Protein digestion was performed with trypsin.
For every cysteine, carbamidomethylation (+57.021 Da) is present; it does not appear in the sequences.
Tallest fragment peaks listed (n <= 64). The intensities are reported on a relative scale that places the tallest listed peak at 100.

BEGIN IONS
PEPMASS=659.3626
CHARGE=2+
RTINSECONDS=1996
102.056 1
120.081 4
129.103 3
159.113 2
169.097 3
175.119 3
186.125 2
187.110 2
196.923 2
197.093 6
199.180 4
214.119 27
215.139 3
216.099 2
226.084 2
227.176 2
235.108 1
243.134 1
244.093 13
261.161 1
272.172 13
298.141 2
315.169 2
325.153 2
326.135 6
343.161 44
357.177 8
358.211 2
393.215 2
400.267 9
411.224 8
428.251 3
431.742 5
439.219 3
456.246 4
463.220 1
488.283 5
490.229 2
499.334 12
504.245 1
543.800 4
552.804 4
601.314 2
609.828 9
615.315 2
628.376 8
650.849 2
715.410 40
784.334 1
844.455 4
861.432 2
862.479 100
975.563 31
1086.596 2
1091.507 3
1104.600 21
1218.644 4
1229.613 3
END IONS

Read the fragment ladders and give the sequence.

With m/z 659.3626 and charge 2+, the precursor has a neutral mass of 1316.711 Da.

y ladder, starting at 19.018 for water plus a proton, read from the C-terminus:
y1 175.119: +156.101 = R
y2 272.172: +97.053 = P
y3 400.267: +128.095 = K
y4 499.334: +99.067 = V
y5 628.376: +129.042 = E
y6 715.410: +87.034 = S
y7 862.479: +147.069 = F
y8 975.563: +113.084 = L/I
y9 1104.600: +129.037 = E
y10 1218.644: +114.044 = N
What is left from the last y ion to MH+: 99.07 = V

Take a proton (1.007) as the start and read the b series from the N-terminus:
b2 214.119: +213.112 = maybe G + R, or N + V; order not shown
b3 343.161: +129.042 = E
b4 456.246: +113.085 = L/I

VNEIFSEVKPR matches; calculated mass 1316.709 Da. Telling L from I takes more than these masses.

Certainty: 0.99
Fragment assignments: y1 +R 175.119; y2 +P 272.172; y3 +K 400.267; y4 +V 499.334; y5 +E 628.376; y6 +S 715.410; y6++ 358.211; y7 +F 862.479; y7++ 431.742; y8 +I 975.563; y8++ 488.283; y9 +E 1104.600; y9++ 552.804; y10 +N 1218.644; y10++ 609.828; b2 +VN 214.119; b3 +E 343.161; b4 +I 456.246; y9-H2O 1086.596; y9-H2O++ 543.800; y10-NH3++ 601.314; b2-NH3 197.093; b3-H2O 325.153; b3-NH3 326.135; b4-NH3 439.219; a2 186.125; a3 315.169; a4 428.251; p-NH3++ 650.849; int. EI-CO 215.139; int. NE-CO 216.099; int. NE-H2O 226.084; int. FS 235.108; int. EI 243.134; int. NE 244.093; int. IF 261.161; int. NEI 357.177; int. FSEV 463.220; int. NEIF 504.245; imm E 102.056; imm F 120.081